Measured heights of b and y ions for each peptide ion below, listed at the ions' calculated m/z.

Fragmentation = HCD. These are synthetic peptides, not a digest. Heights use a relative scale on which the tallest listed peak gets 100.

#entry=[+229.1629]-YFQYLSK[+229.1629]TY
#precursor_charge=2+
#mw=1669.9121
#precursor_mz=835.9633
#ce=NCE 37
n  m/z  rel. int.  Ion
1  393.234  100  b1
2  668.361  90  b3
3  831.424  69  b4
4  727.419  64  y4
5  540.302  58  b2
6  640.387  48  y3
7  840.503  40  y5
8  944.508  40  b5
9  1003.566  36  y6
10  1278.693  26  y8
11  694.903  22  b7++
12  1031.540  20  b6
13  1131.625  18  y7
14  745.426  11  b8++

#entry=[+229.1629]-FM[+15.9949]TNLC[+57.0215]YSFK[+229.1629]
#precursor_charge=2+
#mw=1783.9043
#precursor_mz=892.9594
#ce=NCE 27
n  m/z  rel. int.  Ion
1  852.449  100  b5
2  376.276  86  y1
3  377.239  65  b1
4  933.470  59  y5
5  610.376  51  y3
6  773.440  47  y4
7  523.344  36  y2
8  1160.597  36  y7
9  524.274  25  b2
10  1046.554  25  y6
11  1261.645  23  y8
12  739.365  17  b4
13  1175.543  15  b7
14  1012.479  14  b6
15  625.322  13  b3
16  1408.680  10  y9
17  1409.643  9  b9

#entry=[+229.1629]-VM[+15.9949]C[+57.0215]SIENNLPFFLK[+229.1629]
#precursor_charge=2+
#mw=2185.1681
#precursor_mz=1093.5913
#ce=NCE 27
n  m/z  rel. int.  Ion
1  880.549  100  y5
2  376.276  86  y1
3  489.360  36  y2
4  329.239  30  b1
5  1306.633  27  b9
6  636.428  23  y3
7  965.463  13  b6
8  836.421  12  b5
9  476.274  10  b2
10  993.633  10  y6
11  1193.549  10  b8
12  1221.719  10  y8
13  636.305  8  b3
14  1107.676  8  y7
15  1350.762  8  y9
16  1079.506  7  b7
17  723.337  6  b4
18  783.497  4  y4
19  1463.846  2  y10
20  1697.823  2  b12
21  1810.907  2  b13

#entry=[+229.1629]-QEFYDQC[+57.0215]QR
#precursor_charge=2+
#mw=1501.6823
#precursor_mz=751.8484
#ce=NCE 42
n  m/z  rel. int.  Ion
1  591.267  100  y4
2  487.271  65  b2
3  175.119  60  y1
4  634.340  50  b3
5  912.430  45  b5
6  358.229  44  b1
7  797.403  17  b4
8  1016.425  13  y7
9  303.178  11  y2
10  463.208  9  y3
11  869.357  9  y6
12  706.294  8  y5
13  1145.468  8  y8
14  1040.489  7  b6

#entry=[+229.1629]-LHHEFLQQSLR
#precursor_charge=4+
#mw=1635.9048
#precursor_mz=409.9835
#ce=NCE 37
n  m/z  rel. int.  Ion
1  373.711  100  b4++
2  480.313  67  b2
3  447.245  46  b5++
4  309.190  43  b3++
5  375.235  29  y3
6  175.119  26  y1
7  503.294  17  y4
8  343.254  13  b1
9  288.203  12  y2
10  617.372  8  b3
11  746.415  5  b4
12  503.787  4  b6++
13  567.817  2  b7++
14  240.660  1  b2++
15  631.352  1  y5
16  893.483  1  b5

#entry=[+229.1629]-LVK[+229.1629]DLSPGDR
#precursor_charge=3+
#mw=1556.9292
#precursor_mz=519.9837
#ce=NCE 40
n  m/z  rel. int.  Ion
1  175.119  100  y1
2  457.807  89  b4++
3  644.336  54  y6
4  557.865  33  b6++
5  692.416  27  b9++
6  343.254  26  b1
7  444.220  23  y4
8  514.349  20  b5++
9  608.348  16  y9++
10  442.323  13  b2
11  531.252  11  y5
12  400.294  7  b3++
13  759.363  7  y7
14  634.903  6  b8++
15  290.146  3  y2
16  914.608  3  b4
17  347.167  2  y3
18  1116.621  2  y8
19  606.392  1  b7++
20  1114.724  1  b6
21  1215.689  1  y9

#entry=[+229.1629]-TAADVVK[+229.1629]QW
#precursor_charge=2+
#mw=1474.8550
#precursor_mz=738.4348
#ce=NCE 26
n  m/z  rel. int.  Ion
1  636.390  100  b8++
2  588.319  89  b4
3  888.550  76  y5
4  572.361  42  b7++
5  690.414  35  y3
6  786.456  33  b6
7  1145.652  31  y8
8  687.387  24  b5
9  1074.615  24  y7
10  1003.577  23  y6
11  331.218  22  b1
12  789.482  21  y4
13  473.292  18  b3
14  402.255  17  b2
15  1143.714  7  b7
16  333.156  3  y2

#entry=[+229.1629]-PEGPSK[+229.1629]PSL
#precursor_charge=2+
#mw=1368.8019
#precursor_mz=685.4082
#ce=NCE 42
n  m/z  rel. int.  Ion
1  456.266  100  b2
2  513.287  46  b3
3  527.818  37  b6++
4  914.551  25  y7
5  697.372  21  b5
6  673.445  18  y4
7  857.529  17  y6
8  316.187  16  y3
9  429.268  12  y6++
10  619.861  8  b8++
11  219.134  6  y2
12  610.340  6  b4
13  327.223  4  b1
14  760.477  4  y5
15  1043.593  4  y8

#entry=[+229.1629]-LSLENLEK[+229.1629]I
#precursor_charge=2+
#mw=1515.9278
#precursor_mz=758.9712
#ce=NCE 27
n  m/z  rel. int.  Ion
1  693.424  100  b8++
2  343.254  80  b1
3  489.360  51  y2
4  672.413  41  b4
5  1174.688  36  y8
6  845.529  34  y5
7  1028.583  33  b7
8  543.370  28  b3
9  430.286  27  b2
10  618.402  23  y3
11  974.572  21  y6
12  786.456  18  b5
13  899.540  17  b6
14  1087.656  13  y7
15  731.486  11  y4

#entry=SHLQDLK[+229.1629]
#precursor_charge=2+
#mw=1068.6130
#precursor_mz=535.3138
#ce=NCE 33
n  m/z  rel. int.  Ion
1  225.098  100  b2
2  845.529  53  y5
3  732.445  44  y4
4  338.182  40  b3
5  376.276  35  y1
6  604.387  29  y3
7  489.360  26  y2
8  491.798  10  y6++
9  466.241  8  b4
10  581.268  8  b5

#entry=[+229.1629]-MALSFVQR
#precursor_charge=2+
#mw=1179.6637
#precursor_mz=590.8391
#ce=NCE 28
n  m/z  rel. int.  Ion
1  175.119  100  y1
2  779.432  63  b5
3  361.211  61  b1
4  878.501  60  b6
5  820.468  47  y7
6  545.332  35  b3
7  632.364  34  b4
8  1006.559  31  b7
9  432.248  30  b2
10  636.346  25  y5
11  749.430  23  y6
12  303.178  9  y2
13  549.314  7  y4
14  402.246  6  y3